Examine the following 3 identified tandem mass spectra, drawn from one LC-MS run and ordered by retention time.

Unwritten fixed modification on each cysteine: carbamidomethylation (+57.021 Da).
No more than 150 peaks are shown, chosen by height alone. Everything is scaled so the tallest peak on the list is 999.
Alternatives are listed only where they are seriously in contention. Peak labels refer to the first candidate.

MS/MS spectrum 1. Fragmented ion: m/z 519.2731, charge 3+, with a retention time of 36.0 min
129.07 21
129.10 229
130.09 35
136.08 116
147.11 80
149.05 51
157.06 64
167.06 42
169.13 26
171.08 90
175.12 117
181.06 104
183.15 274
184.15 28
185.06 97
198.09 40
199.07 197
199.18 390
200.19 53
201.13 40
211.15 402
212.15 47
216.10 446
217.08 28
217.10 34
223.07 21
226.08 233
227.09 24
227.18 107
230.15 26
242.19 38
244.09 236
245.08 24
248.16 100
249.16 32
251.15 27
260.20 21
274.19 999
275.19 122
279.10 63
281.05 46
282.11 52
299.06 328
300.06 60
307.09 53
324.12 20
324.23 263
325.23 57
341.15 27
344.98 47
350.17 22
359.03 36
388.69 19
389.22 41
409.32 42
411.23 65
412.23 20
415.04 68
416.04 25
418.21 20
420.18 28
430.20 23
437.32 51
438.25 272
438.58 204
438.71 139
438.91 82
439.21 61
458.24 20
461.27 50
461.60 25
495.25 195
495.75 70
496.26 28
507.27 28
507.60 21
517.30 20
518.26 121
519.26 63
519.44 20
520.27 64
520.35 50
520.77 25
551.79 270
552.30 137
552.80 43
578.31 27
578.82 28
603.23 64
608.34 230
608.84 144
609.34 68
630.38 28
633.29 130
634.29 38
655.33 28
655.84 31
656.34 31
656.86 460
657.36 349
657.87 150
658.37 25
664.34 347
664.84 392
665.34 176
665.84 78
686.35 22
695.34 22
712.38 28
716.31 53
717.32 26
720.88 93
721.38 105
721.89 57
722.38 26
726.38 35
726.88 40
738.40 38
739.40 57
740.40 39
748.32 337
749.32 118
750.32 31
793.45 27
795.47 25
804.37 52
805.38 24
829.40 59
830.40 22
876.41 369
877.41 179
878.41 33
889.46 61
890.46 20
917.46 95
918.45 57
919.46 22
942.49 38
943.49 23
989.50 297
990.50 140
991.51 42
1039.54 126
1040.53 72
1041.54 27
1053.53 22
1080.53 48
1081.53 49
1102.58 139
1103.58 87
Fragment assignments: y1 = 175.12; int(PL-CO) = 183.15; int(PL-CO) isotope = 184.15; int(LI-CO) = 199.18; int(LI-CO) isotope = 200.19; int(PL) = 211.15; int(PL) isotope = 212.15; a2 = 216.10; int(DE-CO) = 217.08; a2 isotope = 217.10; b2-H2O = 226.08; b2-H2O isotope = 227.09; int(LI) = 227.18; int(IK) = 242.19; b2 = 244.09; int(DE) = 245.08; y2 = 274.19; y2 isotope = 275.19; b3-NH3 = 324.12; int(PLI) = 324.23; int(PLI) isotope = 325.23; b3 = 341.15; y3 = 389.22; y7-NH3++ = 430.20; int(PLII) = 437.32; y11+++ = 438.25; y11+++ isotope = 438.58; y7++ = 438.71; y11+++ 2nd isotope = 438.91; y7++ isotope = 439.21; y8++ = 495.25; y8++ isotope = 495.75; y8++ 2nd isotope = 496.26; y9++ = 551.79; y9++ isotope = 552.30; y9++ 2nd isotope = 552.80; y10++ = 608.34; y10++ isotope = 608.84; y10++ 2nd isotope = 609.34; y5 = 633.29; y5 isotope = 634.29; y11++ = 656.86; y11++ isotope = 657.36; y11++ 2nd isotope = 657.87; y11++ 3rd isotope = 658.37; y12-H2O++ = 712.38; y12++ = 721.38; y12++ isotope = 721.89; y12++ 2nd isotope = 722.38; y6 = 748.32; y6 isotope = 749.32; y6 2nd isotope = 750.32; y7 = 876.41; y7 isotope = 877.41; y7 2nd isotope = 878.41; y8 = 989.50; y8 isotope = 990.50; y8 2nd isotope = 991.51; y9 = 1102.58; y9 isotope = 1103.58
First choice: NEPLIIKDDEDVR (firm, 99%)
Calculated monoisotopic mass: 1554.7890 Da
Precursor mass error: +5.5 ppm
Bond coverage: 11 of 12
Species: Homo sapiens

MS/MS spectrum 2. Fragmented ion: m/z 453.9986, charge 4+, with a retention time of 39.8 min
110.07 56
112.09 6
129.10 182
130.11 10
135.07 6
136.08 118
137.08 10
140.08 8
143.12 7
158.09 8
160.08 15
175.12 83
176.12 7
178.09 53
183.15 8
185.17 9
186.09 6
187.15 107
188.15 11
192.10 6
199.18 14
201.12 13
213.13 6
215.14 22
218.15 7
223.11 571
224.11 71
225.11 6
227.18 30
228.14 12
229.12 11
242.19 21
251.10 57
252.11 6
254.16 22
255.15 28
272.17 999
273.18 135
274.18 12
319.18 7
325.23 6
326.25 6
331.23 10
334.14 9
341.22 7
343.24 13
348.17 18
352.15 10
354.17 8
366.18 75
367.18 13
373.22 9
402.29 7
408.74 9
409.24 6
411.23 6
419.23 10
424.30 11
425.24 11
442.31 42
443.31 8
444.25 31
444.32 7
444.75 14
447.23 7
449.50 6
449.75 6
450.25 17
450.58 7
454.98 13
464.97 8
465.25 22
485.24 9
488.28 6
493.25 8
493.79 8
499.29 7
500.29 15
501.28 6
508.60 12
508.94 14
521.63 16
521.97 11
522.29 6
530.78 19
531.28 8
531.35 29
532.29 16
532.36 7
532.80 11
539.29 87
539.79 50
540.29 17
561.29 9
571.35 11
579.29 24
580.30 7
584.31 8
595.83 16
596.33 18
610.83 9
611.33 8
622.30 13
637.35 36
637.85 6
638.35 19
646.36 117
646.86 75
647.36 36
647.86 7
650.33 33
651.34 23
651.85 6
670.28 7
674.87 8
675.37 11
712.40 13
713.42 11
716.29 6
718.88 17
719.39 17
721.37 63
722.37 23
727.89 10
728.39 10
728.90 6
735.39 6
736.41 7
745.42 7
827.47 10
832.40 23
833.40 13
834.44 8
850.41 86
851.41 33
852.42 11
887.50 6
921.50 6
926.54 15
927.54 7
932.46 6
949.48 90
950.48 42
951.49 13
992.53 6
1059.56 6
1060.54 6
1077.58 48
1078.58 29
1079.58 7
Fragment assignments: imm(H) = 110.07; imm(R-NH3) = 112.09; imm(Y) = 136.08; imm(Y) isotope = 137.08; y1-NH3 = 158.09; y1 = 175.12; y1 isotope = 176.12; int(AN) = 186.09; int(TL-CO) = 187.15; int(TL-CO) isotope = 188.15; int(VE-CO) = 201.12; int(TL) = 215.14; a2 = 223.11; a2 isotope = 224.11; a2 2nd isotope = 225.11; int(VE) = 229.12; int(LK) = 242.19; b2 = 251.10; b2 isotope = 252.11; y2-H2O = 254.16; y2-NH3 = 255.15; y2 = 272.17; y2 isotope = 273.18; y2 2nd isotope = 274.18; y5++ = 319.18; int(TLK-H2O) = 325.23; b3-H2O = 334.14; int(TLK) = 343.24; b3 = 352.15; int(HID) = 366.18; int(HID) isotope = 367.18; b7++ = 411.23; int(TLKV) = 442.31; int(TLKV) isotope = 443.31; b4-H2O = 447.23; precursor-H2O++++ = 449.50; precursor-NH3++++ = 449.75; y12+++ = 450.25; y12+++ isotope = 450.58; int(VHID) = 465.25; y4 = 500.29; y14+++ = 521.63; y14+++ isotope = 521.97; b10++ = 539.29; b10++ isotope = 539.79; b10++ 2nd isotope = 540.29; y10++ = 561.29; y11++ = 610.83; y11++ isotope = 611.33; y5 = 637.35; y5 isotope = 638.35; y12++ = 674.87; b6-NH3 = 675.37; y6 = 736.41; y8 = 921.50; y9 = 992.53; b10-H2O = 1059.56; b10-NH3 = 1060.54; b10 = 1077.58; b10 isotope = 1078.58; b10 2nd isotope = 1079.58
First choice: SYTLKVEAANVHIDPR (good, 90%)
Calculated monoisotopic mass: 1811.9530 Da
Precursor mass error: +6.8 ppm
Bond coverage: 12 of 15
Species: Homo sapiens

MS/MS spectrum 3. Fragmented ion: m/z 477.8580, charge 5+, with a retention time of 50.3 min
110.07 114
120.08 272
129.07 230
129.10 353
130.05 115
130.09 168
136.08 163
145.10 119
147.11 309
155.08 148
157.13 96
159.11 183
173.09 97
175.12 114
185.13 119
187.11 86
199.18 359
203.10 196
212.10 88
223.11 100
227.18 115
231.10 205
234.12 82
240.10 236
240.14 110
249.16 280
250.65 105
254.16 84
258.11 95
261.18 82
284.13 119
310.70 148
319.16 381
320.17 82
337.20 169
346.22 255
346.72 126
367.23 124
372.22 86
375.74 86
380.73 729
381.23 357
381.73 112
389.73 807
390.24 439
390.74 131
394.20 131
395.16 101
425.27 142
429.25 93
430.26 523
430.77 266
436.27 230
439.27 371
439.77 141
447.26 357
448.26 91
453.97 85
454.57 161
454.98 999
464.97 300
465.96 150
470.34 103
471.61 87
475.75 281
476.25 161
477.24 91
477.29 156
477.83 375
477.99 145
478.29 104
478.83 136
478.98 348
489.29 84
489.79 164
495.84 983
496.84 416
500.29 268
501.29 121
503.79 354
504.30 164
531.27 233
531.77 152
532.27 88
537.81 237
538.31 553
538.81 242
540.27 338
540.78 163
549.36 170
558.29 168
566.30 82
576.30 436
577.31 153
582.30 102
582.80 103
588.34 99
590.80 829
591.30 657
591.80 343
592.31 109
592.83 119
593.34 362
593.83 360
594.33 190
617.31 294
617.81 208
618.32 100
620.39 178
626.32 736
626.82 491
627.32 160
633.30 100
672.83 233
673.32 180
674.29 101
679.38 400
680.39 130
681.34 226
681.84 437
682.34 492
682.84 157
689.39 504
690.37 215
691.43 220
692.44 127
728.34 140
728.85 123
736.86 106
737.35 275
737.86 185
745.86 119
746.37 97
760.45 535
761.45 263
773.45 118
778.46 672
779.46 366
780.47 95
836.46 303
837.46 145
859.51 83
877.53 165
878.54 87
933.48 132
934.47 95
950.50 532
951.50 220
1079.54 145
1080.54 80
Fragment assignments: imm(H) = 110.07; imm(F) = 120.08; y1-H2O = 129.10; y1-NH3 = 130.09; int(AT-CO) = 145.10; y1 = 147.11; int(AT-H2O) = 155.08; int(LA-CO) = 157.13; int(SV-CO) = 159.11; int(AT) = 173.09; int(LA) = 185.13; int(SV) = 187.11; int(TE-CO) = 203.10; int(TE) = 231.10; int(EQ-H2O) = 240.10; int(EQ) = 258.11; b6++ = 310.70; y3 = 319.16; y3 isotope = 320.17; b3 = 337.20; b7++ = 346.22; b7++ isotope = 346.72; b8-H2O++ = 380.73; b8-H2O++ isotope = 381.23; b8-H2O++ 2nd isotope = 381.73; b8++ = 389.73; b8++ isotope = 390.24; b8++ 2nd isotope = 390.74; y10+++ = 394.20; y4-H2O = 429.25; b9-H2O++ = 430.26; b9-H2O++ isotope = 430.77; b4 = 436.27; b9++ = 439.27; b9++ isotope = 439.77; y4 = 447.26; y4 isotope = 448.26; y8++ = 475.75; y8++ isotope = 476.25; b10++ = 503.79; y9-H2O++ = 531.27; y9-H2O++ isotope = 531.77; y9-H2O++ 2nd isotope = 532.27; y9++ = 540.27; y9++ isotope = 540.78; b5 = 549.36; y5-H2O = 558.29; b16+++ = 566.30; y5 = 576.30; y5 isotope = 577.31; y10++ = 590.80; y10++ isotope = 591.30; y10++ 2nd isotope = 591.80; y10++ 3rd isotope = 592.31; y11-H2O++ = 617.31; y11-H2O++ isotope = 617.81; y11-H2O++ 2nd isotope = 618.32; b6 = 620.39; y11++ = 626.32; y11++ isotope = 626.82; y11++ 2nd isotope = 627.32; y12-H2O++ = 681.34; y12-NH3++ = 681.84; y12-NH3++ isotope = 682.34; y12-NH3++ 2nd isotope = 682.84; y6 = 689.39; b7 = 691.43; b7 isotope = 692.44; y13-H2O++ = 745.86; y13-H2O++ isotope = 746.37; b8-H2O = 760.45; b8-H2O isotope = 761.45; b8 = 778.46; b8 isotope = 779.46; b8 2nd isotope = 780.47; y7 = 836.46; y7 isotope = 837.46; b9 = 877.53; b9 isotope = 878.54; y8-NH3 = 933.48; y8 = 950.50; y8 isotope = 951.50; y9 = 1079.54; y9 isotope = 1080.54
First choice: KAHVLAASVEQATENFLEKGDK (firm, 99%)
Calculated monoisotopic mass: 2384.2336 Da
Precursor mass error: +8.4 ppm
Bond coverage: 18 of 21
Species: Homo sapiens

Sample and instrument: Species: Homo sapiens. Digested with trypsin. Dissociation method: HCD.